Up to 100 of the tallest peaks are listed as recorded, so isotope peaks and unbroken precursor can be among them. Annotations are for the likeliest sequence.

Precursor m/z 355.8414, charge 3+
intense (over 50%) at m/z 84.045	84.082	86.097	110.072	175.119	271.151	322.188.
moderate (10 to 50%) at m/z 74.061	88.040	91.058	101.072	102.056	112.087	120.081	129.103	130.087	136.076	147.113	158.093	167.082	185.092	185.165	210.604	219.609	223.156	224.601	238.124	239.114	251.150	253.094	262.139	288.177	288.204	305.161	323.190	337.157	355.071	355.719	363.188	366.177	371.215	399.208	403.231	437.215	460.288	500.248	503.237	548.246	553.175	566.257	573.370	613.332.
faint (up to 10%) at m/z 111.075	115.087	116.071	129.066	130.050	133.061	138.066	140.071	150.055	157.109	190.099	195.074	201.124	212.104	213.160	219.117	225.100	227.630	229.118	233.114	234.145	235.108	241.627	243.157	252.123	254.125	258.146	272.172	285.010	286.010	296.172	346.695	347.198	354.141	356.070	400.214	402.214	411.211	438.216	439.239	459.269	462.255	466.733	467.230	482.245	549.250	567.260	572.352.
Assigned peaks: 175.119 (y1 +R); 322.188 (y2 +F); 437.215 (y3 +D); 566.257 (y4 +E); 271.151 (b2 +RN); 399.208 (b3 +Q); 157.109 (y1-H2O); 158.093 (y1-NH3); 305.161 (y2-NH3); 548.246 (y4-H2O); 254.125 (b2-NH3); 482.245 (b4-H2O); 241.627 (b4-H2O++); 243.157 (a2); 371.215 (a3); 74.061 (immonium T); 84.045 (immonium E-H2O); 88.040 (immonium D); 101.072 (immonium Q); 102.056 (immonium E); 112.087 (immonium R-NH3); 120.081 (immonium F); 323.190 (y2 13C); 400.214 (b3 13C); 438.216 (y3 13C); 549.250 (y4-H2O 13C); 567.260 (y4 13C)
Candidates: {"RNQTEDFR": 0.99}
Mods: none
Molecular formula: C43H68N16O16
Calculated monoisotopic mass: 1064.4999 Da
Precursor error: +2.3 ppm
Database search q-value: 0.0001
Measured neutral mass: 1064.502 Da

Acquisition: The enzyme used for digestion was trypsin. Fragmentation was done with HCD.